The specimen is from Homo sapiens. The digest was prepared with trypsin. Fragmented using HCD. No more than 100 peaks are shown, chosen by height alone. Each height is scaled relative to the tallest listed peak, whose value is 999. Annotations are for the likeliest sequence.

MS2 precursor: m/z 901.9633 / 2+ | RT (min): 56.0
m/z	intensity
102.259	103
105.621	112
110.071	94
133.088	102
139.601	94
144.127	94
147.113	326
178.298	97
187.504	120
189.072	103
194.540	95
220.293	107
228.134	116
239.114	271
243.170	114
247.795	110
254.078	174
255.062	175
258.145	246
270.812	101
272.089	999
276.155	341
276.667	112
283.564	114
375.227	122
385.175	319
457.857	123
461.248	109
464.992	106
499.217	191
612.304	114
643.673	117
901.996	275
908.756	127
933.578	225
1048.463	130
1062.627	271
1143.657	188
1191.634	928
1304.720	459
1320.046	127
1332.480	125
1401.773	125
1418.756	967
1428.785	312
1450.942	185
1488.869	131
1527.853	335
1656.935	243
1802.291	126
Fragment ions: 147.113 is y1+ +K, 276.155 is y2+ +E, 375.227 is y3+ +V, 1191.634 is y10+, 1304.720 is y11+ +I, 1418.756 is y12+ +N, 272.089 is b2+ +(+42.01)-DN, 385.175 is b3+ +I, 499.217 is b4+ +N, 612.304 is b5+ +I, 258.145 is y2-H2O+, 254.078 is b2-H2O+, 255.062 is b2-NH3+, 228.134 is int(NI)
Peptide call: (+42.01)-DNINIEEAARFLVEK, very high
Modifications: acetylation on the N-terminus; Elemental formula: C79H127N21O27; Theoretical neutral mass: 1801.9210 Da; Matched intensity: 51%; Bond coverage: 7 of 14; Protein: Ras-related protein Rab-32 (RAB32, Q13637); Taxon: Homo sapiens; Measured neutral mass: 1801.912 Da; Residues the ladder does not order: D1-N2, E6-L12